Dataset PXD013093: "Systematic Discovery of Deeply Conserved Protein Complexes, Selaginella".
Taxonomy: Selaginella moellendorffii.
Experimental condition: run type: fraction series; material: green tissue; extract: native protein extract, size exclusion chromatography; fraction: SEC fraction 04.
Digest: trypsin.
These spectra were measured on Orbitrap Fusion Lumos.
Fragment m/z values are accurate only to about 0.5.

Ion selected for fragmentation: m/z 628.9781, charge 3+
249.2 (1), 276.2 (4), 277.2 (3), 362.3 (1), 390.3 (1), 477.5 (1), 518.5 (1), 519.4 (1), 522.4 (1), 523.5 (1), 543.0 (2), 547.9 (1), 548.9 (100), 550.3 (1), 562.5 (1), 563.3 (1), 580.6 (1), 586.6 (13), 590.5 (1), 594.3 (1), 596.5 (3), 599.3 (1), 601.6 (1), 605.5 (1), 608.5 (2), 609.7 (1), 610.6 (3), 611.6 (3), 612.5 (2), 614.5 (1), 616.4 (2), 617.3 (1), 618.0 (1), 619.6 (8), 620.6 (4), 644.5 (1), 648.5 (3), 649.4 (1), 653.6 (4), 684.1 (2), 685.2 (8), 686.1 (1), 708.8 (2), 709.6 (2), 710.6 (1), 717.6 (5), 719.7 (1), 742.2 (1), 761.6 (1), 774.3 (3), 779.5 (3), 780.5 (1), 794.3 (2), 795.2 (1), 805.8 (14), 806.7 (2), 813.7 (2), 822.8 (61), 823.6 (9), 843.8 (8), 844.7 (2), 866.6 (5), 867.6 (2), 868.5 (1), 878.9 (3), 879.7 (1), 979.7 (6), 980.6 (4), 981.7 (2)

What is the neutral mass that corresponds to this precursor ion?
In daltons, 1883.912, from (m/z − 1.00728) × 3.

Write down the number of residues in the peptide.
18 residues in total.

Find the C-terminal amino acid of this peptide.
R, that is, arginine.

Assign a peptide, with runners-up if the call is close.
AGLPLQNGVSHYEAGDTR, secure

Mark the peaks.
m/z 548.9: y15^3
m/z 822.8: y15^2
m/z 805.8: b16^2
m/z 586.6: y16^3
m/z 619.6: b12^2
m/z 717.6: y13^2
m/z 653.6: y12^2
m/z 276.2: y2
m/z 648.5: y6
m/z 596.5: y11^2
m/z 878.9: y16^2
m/z 649.4: y6 M+1